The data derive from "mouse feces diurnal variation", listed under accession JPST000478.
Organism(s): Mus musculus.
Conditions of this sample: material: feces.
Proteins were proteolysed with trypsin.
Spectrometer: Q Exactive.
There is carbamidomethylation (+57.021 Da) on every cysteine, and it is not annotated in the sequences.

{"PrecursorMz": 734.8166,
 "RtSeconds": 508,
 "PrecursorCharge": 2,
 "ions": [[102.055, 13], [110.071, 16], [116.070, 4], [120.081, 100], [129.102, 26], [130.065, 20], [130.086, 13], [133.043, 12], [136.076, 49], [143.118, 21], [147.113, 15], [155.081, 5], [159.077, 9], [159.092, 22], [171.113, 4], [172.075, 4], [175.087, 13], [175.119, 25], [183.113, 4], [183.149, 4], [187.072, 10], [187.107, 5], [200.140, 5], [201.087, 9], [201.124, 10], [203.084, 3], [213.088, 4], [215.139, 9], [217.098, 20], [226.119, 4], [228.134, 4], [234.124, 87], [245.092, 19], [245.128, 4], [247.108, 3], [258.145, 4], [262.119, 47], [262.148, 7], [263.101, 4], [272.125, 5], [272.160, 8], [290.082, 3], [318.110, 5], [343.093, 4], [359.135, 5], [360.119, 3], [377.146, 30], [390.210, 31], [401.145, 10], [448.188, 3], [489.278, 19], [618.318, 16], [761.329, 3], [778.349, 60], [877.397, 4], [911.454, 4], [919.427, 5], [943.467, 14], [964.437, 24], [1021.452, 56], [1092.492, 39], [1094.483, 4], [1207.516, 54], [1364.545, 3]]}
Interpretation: NFDAGWCEVGASR
Probability correct: 99%
PTMs: only the fixed ones; Precursor mass error: -1.0 ppm; Explained intensity: 67%; Bonds covered: 10 of 12; From protein: Carboxypeptidase B (Cpb1, B2RS76); Residues: 251-263; Taxon: Mus musculus; Measured neutral mass: 1467.619 Da; Order taken from the database: N1-F2, G10-A11
Annotation: Imm-E = 102.055 | Imm-F = 120.081 | Imm-C(cam) = 133.043 | internal AS = 159.077 | Imm-W = 159.092 | y1 = 175.119 | internal DA = 187.072 | internal VGA = 228.134 | a2 = 234.124 | b2-NH3 = 245.092 | b2 = 262.119 | y2 = 262.148 | internal FD = 263.101 | internal CE = 290.082 | b3-H2O = 359.135 | b3-NH3 = 360.119 | b3 = 377.146 | y4 = 390.210 | y5 = 489.278 | y6 = 618.318 | y7-NH3 = 761.329 | y7 = 778.349 | y8 = 964.437 | y9 = 1021.452 | y10 = 1092.492 | y11 = 1207.516